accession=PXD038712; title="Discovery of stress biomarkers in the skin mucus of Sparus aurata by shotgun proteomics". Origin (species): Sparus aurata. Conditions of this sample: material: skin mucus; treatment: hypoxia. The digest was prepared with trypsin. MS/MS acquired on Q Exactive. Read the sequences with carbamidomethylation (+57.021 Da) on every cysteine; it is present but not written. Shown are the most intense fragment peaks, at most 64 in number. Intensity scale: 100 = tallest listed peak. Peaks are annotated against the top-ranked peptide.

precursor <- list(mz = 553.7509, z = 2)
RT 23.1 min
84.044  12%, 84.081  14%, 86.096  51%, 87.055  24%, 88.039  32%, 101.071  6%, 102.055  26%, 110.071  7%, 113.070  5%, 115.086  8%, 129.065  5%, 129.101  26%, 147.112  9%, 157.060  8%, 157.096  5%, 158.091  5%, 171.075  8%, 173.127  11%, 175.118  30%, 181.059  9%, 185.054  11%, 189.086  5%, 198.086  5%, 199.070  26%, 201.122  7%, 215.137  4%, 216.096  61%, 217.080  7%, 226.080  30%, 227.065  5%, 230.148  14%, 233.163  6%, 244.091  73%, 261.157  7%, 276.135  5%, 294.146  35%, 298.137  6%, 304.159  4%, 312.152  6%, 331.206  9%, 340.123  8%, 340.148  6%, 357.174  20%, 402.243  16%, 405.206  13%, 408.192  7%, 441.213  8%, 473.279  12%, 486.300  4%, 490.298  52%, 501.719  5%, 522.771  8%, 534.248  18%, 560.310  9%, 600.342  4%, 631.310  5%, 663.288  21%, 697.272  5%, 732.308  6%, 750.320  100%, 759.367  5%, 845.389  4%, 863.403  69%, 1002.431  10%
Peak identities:
84.04  imm E-H2O
86.10  imm L/I
87.06  a1
102.06  imm E
158.09  y1-NH3
173.13  internal LS-CO
175.12  y1
189.09  internal SE-CO
199.07  internal SE-H2O
201.12  internal LS
216.10  a2
217.08  internal SE
226.08  b2-H2O
227.07  b2-NH3
244.09  b2
304.16  y2
340.15  b3-NH3
357.17  b3
405.21  y3
534.25  y4
663.29  y5
732.31  y6-H2O
750.32  y6
845.39  y7-H2O
863.40  y7
Putative peptide: NELSEETER
P(correct): 0.99
Elemental formula: C43H71N13O21 | Protein's organism: Sparus aurata | Order taken from the database: N1-E2